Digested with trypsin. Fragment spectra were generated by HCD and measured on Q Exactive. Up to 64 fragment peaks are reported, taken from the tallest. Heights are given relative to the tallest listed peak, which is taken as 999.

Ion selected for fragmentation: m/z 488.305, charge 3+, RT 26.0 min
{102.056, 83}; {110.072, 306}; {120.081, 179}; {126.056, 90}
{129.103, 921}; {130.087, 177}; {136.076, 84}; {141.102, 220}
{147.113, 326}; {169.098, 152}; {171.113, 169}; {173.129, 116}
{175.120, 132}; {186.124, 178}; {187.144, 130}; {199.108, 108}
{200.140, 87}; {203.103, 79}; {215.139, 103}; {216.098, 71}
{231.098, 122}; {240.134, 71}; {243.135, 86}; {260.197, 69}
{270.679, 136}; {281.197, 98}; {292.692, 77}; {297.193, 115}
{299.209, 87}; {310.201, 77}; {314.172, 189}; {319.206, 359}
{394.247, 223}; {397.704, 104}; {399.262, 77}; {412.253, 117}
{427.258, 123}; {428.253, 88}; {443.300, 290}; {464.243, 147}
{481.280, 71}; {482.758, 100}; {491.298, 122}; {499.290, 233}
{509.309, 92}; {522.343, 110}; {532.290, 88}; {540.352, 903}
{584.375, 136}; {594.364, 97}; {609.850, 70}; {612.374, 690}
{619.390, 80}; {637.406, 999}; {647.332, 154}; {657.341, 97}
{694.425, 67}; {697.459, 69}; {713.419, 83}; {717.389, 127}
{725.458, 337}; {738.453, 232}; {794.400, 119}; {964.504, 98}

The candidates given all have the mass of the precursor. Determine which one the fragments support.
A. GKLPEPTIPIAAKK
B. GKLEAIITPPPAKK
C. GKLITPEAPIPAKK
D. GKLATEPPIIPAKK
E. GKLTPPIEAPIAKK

Which one? B, GKLEAIITPPPAKK.

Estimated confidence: 99%
Ion assignments: 102.056 immonium E | 129.103 y(1)-H2O | 130.087 y(1)-NH3 | 141.102 b(3)-H2O²⁺ | 147.113 y(1) | 169.098 b(2)-NH3 | 171.113 internal TP-CO | 186.124 b(2) | 187.144 internal IT-CO | 199.108 internal TP | 200.140 internal AK | 215.139 internal IT | 243.135 internal LE | 270.679 y(5)²⁺ | 281.197 b(3)-H2O | 297.193 internal PAK | 299.209 b(3) | 314.172 internal LEA | 319.206 y(6)²⁺ | 394.247 internal PPAK | 399.262 internal AIIT | 427.258 internal LEAI | 428.253 b(4) | 443.300 y(4) | 481.280 b(5)-H2O | 491.298 internal PPPAK | 499.290 b(5) | 540.352 y(5) | 584.375 a(6) | 594.364 b(6)-H2O | 612.374 b(6) | 637.406 y(6) | 697.459 a(7) | 725.458 b(7) | 738.453 y(7)